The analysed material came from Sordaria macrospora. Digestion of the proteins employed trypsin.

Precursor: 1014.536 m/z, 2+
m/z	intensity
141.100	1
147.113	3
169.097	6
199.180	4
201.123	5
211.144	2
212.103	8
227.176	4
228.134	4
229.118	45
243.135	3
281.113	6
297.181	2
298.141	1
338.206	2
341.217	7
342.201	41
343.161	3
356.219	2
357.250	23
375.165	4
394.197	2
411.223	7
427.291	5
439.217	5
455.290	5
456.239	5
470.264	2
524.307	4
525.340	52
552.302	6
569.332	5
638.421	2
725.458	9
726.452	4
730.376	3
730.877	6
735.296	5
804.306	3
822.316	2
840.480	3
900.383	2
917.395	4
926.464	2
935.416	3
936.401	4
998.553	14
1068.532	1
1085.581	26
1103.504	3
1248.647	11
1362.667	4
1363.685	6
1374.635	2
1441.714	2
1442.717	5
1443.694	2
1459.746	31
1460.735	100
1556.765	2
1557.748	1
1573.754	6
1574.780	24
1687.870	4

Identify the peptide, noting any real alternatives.
VELLNPNYSGTDSIPAPIK - 99%

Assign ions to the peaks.
y1 (147.113), y3 (357.250), y5 (525.340), y6 (638.421), y7 (725.458), y8 (840.480), y10 (998.553), y11 (1085.581), y12 (1248.647), y14 (1459.746), y14 2+ (730.376), b2 (229.118), b3 (342.201), b4 (455.290), b5 (569.332), y14-H2O (1441.714), y14-NH3 (1442.717), y15-NH3 (1556.765), b5-NH3 (552.302), b8-NH3 (926.464), a2 (201.123), a4 (427.291), internal PA-CO (141.100), internal PA (169.097), internal LL-CO (199.180), internal IP (211.144), internal NP (212.103), internal LL (227.176), internal LN (228.134), internal EL (243.135), internal ELL-H2O (338.206), internal LLN (341.217), internal ELL (356.219), internal PNY (375.165), internal ELLN (470.264)

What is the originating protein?
Hsp90 chaperone protein kinase-targeting subunit (SMACR_01906, A0A8S8ZTC9), residues 217 to 235.